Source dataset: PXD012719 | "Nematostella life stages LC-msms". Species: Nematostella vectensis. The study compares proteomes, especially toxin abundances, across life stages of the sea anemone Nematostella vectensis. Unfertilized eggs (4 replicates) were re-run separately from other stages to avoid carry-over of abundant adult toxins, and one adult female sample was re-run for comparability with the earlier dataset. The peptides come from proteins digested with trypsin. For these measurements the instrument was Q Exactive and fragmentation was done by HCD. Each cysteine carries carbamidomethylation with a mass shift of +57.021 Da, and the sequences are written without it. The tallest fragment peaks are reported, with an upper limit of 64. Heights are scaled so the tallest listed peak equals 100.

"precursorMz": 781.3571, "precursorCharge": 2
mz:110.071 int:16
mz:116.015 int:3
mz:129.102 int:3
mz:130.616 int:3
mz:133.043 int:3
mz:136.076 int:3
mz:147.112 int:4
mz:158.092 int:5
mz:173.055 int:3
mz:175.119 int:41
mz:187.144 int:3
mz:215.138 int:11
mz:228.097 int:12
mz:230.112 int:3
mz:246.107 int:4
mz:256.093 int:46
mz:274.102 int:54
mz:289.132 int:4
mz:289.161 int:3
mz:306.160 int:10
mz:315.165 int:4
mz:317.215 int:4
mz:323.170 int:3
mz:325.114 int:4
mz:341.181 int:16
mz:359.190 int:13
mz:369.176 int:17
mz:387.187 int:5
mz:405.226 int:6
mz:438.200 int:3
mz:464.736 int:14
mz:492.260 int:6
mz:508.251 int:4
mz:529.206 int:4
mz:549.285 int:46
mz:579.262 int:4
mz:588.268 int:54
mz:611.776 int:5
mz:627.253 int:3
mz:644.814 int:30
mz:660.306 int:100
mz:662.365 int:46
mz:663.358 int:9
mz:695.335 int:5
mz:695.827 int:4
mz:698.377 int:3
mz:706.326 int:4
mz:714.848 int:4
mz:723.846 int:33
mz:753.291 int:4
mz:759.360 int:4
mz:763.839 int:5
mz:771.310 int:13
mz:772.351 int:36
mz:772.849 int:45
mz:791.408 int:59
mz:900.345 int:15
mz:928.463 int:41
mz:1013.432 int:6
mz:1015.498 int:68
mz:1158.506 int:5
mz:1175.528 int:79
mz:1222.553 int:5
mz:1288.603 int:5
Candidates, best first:
* N[Deamidated]GTICSHELGSVMR (prob. 0.99)
Modified residues: deamidation on N1 | Monoisotopic mass: 1560.7025 Da | Error: -1.8 ppm | Bond coverage: 13 of 13 | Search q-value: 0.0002 | Organism: Nematostella vectensis | Order not fixed by the main ion series: none
Fragment ions:
- 110.071: imm H
- 133.043: imm C(cam)
- 158.092: y(1)-NH3
- 173.055: b(2)
- 175.119: y(1)
- 187.144: internal TI-CO
- 215.138: internal TI
- 246.107: a(3)
- 256.093: b(3)-H2O
- 274.102: b(3)
- 289.132: y(2)-NH3
- 306.160: y(2)
- 359.190: a(4)
- 369.176: b(4)-H2O
- 387.187: b(4)
- 405.226: y(3)
- 464.736: y(8)++
- 492.260: y(4)
- 508.251: y(9)++
- 529.206: b(5)-H2O
- 549.285: y(5)
- 579.262: y(10)-H2O++
- 588.268: y(10)++
- 644.814: y(11)++
- 662.365: y(6)
- 695.335: y(12)++
- 714.848: y(13)-H2O++
- 723.846: y(13)++
- 753.291: b(7)-H2O
- 771.310: b(7)
- 772.351: p-H2O++
- 772.849: p-NH3++
- 791.408: y(7)
- 900.345: b(8)
- 928.463: y(8)
- 1013.432: b(9)
- 1015.498: y(9)
- 1158.506: y(10)-NH3
- 1175.528: y(10)
- 1288.603: y(11)